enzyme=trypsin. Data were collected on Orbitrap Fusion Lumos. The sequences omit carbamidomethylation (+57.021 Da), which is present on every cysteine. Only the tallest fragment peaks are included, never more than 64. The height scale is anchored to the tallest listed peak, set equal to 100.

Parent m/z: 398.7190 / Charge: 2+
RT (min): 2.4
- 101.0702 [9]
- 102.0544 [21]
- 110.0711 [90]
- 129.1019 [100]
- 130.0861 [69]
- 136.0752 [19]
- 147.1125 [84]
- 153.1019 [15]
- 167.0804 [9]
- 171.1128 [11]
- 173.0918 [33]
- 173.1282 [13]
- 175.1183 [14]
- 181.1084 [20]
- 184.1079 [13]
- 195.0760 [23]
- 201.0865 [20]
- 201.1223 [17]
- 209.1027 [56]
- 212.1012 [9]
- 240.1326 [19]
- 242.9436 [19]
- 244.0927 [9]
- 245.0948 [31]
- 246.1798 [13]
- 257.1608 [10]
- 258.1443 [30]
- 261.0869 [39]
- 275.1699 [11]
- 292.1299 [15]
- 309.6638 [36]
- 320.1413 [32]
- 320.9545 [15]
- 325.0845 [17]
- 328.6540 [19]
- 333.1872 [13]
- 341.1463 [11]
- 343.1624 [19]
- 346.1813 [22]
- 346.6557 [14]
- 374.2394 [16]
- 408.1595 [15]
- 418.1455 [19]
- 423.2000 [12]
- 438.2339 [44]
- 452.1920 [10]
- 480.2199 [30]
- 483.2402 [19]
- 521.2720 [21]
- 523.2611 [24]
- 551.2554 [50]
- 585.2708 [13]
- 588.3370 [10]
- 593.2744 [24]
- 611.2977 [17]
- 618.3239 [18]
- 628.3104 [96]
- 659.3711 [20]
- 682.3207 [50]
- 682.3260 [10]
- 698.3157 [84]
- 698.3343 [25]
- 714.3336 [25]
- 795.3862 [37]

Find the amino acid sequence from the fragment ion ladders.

A neutral mass of 795.423 Da follows from the precursor at m/z 398.7190 with charge 2+.

y ladder as read from the C-terminus, with water plus a proton (19.018) as the base:
y1 147.1125: +128.0947 = K
y2 246.1798: +99.0673 = V
y 374.2394: +128.0596 = possibly Q, or A + G (order not shown)
y 588.3370: +214.0976 = possibly D + V (order not shown)
y 659.3711: +71.0341 = A
From the final y ion to the whole peptide (MH+): 137.06 = H

b series, reading in from the N-terminus, initial value a proton (1.007):
b2 209.1027: +208.0954 = possibly A + H (order not shown)
b4 423.2000: +214.0973 = possibly D + V (order not shown)
b5 480.2199: +57.0199 = G
b6 551.2554: +71.0355 = A
How far from the last b ion to MH+ minus water? 227.16 = possibly K + V (order not shown)

These singly charged ions give only part of the sequence: HA(214.0973 Da)GAVK.

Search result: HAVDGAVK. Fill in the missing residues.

VD weighs 214.095, for the gap of 214.0973.
Whole peptide: calculated 795.424 Da, measured 795.423.

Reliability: confident
Matched peaks: 147.1125 -> y1, 246.1798 -> y2, 374.2394 -> y4, 588.3370 -> y6, 659.3711 -> y7, 209.1027 -> b2, 423.2000 -> b4, 212.1012 -> b4^2, 480.2199 -> b5, 551.2554 -> b6, 129.1019 -> y1-18, 130.0861 -> y1-17, 181.1084 -> a2, 523.2611 -> a6, 244.0927 -> int. DGA, 343.1624 -> int. AVDG, 110.0711 -> Imm-H
Probably mixed in: AEVTPSQHGNR, charge 3, m/z 399.20; its peaks: 175.1183 -> y1, 201.0865 -> b2, 346.1813 -> y3, 483.2402 -> y4, 611.2977 -> y5, 698.3343 -> y6, 795.3862 -> y7